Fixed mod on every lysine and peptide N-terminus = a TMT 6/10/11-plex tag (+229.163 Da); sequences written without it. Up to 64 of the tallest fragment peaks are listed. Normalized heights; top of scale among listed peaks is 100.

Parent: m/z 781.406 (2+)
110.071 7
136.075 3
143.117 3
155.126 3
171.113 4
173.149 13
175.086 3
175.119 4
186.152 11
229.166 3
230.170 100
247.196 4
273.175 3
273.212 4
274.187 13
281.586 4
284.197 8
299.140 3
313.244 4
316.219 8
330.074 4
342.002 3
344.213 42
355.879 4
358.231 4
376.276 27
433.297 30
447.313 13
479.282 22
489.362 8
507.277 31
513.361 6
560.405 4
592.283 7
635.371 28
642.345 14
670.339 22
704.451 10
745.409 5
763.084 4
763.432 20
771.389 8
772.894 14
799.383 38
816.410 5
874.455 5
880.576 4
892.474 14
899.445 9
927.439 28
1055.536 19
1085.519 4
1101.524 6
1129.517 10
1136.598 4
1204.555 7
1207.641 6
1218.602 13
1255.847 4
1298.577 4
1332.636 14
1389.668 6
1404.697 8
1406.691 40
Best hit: NYYEQW[+15.9949]GK
Est. probability: 0.90
Modified residues: oxidation on W6
Formula: C67[13C]8H106N14[15N]2O20
Calculated mass: 1560.7978 Da
Explained intensity: 65%
From protein: Heterogeneous nuclear ribonucleoproteins A2/B1 (HNRNPA2B1, A0A8C0QGK5)
Residues: 39-46
Organism: Canis lupus
Residues whose order the peaks leave open: none
Peak labels:
110.071 7 unassigned
136.075 3 Imm-Y
143.117 3 unassigned
155.126 3 unassigned
171.113 4 unassigned
173.149 13 unassigned
175.086 3 unassigned
175.119 4 unassigned
186.152 11 unassigned
229.166 3 unassigned
230.170 100 tag ion
247.196 4 unassigned
273.175 3 unassigned
273.212 4 unassigned
274.187 13 unassigned
281.586 4 unassigned
284.197 8 unassigned
299.140 3 unassigned
313.244 4 unassigned
316.219 8 a1
330.074 4 unassigned
342.002 3 unassigned
344.213 42 b1
355.879 4 unassigned
358.231 4 unassigned
376.276 27 y1
433.297 30 y2
447.313 13 unassigned
479.282 22 a2
489.362 8 unassigned
507.277 31 b2
513.361 6 unassigned
560.405 4 unassigned
592.283 7 unassigned
635.371 28 y3
642.345 14 a3
670.339 22 b3
704.451 10 unassigned
745.409 5 unassigned
763.084 4 unassigned
763.432 20 y4
771.389 8 a4
772.894 14 parent-NH3++
799.383 38 b4
816.410 5 unassigned
874.455 5 y5-H2O
880.576 4 unassigned
892.474 14 y5
899.445 9 a5
927.439 28 b5
1055.536 19 y6
1085.519 4 unassigned
1101.524 6 a6
1129.517 10 b6
1136.598 4 unassigned
1204.555 7 unassigned
1207.641 6 unassigned
1218.602 13 y7
1255.847 4 unassigned
1298.577 4 unassigned
1332.636 14 unassigned
1389.668 6 unassigned
1404.697 8 unassigned
1406.691 40 unassigned

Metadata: Sampled organism(s): Canis lupus familiaris. Protein digestion was performed with trypsin. Data were collected on Orbitrap Fusion Lumos.